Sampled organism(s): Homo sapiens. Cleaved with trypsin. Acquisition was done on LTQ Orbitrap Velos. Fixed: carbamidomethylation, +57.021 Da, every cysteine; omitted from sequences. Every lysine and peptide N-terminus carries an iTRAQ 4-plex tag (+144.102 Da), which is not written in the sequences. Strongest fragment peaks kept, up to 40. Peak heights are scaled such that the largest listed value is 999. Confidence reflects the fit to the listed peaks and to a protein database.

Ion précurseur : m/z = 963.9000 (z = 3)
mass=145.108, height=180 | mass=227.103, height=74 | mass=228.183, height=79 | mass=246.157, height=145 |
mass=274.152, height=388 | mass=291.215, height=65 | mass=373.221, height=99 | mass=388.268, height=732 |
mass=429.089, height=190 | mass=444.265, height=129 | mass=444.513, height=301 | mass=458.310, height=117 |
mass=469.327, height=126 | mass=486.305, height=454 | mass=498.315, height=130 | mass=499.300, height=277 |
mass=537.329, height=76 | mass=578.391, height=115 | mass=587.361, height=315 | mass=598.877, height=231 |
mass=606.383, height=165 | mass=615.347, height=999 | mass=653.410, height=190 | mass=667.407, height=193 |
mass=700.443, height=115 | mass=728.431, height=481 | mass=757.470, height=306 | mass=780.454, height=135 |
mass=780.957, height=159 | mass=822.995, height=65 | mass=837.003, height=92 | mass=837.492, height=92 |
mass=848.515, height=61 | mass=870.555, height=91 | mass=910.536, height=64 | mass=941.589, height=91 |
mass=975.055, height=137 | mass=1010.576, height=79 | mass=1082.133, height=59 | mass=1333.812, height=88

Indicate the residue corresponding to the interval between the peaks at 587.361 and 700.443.
That is a gap of 113.082, so it matches leucine or isoleucine (L/I) (residue mass 113.084).

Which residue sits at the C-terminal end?
K, lysine.

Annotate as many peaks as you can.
{"145.11": "cleaved tag", "227.10": "int(PE)", "246.16": "a_1", "274.15": "b_1", "291.22": "y_1", "373.22": "b_2", "388.27": "y_2", "458.31": "a_3", "469.33": "int(PVK)", "486.31": "b_3", "498.32": "y_3-H2O", "499.30": "y_3-NH3", "587.36": "y_4", "598.88": "b_8^2", "606.38": "int(PVKH)", "615.35": "b_4", "667.41": "b_9^2", "700.44": "y_5", "728.43": "b_5", "757.47": "y_6", "780.45": "b_11^2", "780.96": "b_11^2 13C", "837.00": "b_12^2", "837.49": "b_12^2 13C", "870.56": "y_7", "910.54": "b_13^2", "941.59": "y_8", "975.06": "b_14^2", "1010.58": "b_15^2", "1333.81": "b_9"}

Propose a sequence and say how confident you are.
EVIELPVKHPELFEALGIAQPK 0.99

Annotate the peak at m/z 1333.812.
The annotation at m/z 1333.812 is b_9, which stands for the first 9 residues (EVIELPVKH), charge 1+.

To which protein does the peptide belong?
26S proteasome regulatory subunit 8 (PSMC5, P62195), residues 163 to 184.